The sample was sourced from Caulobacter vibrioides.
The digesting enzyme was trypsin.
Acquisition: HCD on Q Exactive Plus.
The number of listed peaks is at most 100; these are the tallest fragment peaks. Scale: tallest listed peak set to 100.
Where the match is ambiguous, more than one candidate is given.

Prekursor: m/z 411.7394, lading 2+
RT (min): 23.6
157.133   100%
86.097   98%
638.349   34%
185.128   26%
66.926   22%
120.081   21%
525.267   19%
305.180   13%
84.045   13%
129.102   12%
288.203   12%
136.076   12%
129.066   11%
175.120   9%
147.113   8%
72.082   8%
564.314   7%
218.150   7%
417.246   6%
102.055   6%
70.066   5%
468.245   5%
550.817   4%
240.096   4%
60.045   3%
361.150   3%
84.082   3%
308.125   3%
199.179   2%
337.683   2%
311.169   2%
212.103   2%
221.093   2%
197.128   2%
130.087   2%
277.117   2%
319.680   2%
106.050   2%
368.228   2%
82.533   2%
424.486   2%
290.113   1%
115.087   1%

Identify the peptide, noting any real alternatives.
AILGYSAK, confident, 99%

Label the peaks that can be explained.
147.11 = y1, 218.15 = y2, 305.18 = y3, 468.25 = y4, 525.27 = y5, 638.35 = y6, 319.68 = y6²⁺, 185.13 = b2, 129.10 = y1-H2O, 130.09 = y1-NH3, 311.17 = y6-NH3²⁺, 157.13 = a2, 221.09 = GY internal, 290.11 = GYS-H2O internal, 308.13 = GYS internal, 60.05 = imm(S), 84.08 = imm(K-NH3), 86.10 = imm(L/I), 136.08 = imm(Y)

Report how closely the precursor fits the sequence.
The calculated m/z comes out at 411.7396, for an error of -0.6 ppm.

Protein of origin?
Aldehyde dehydrogenase (CCNA_00424, A0A0H3C6U9), residues 468 to 475.

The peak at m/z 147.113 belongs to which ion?
m/z 147.113 is y1: the last residue (K), charge 1+.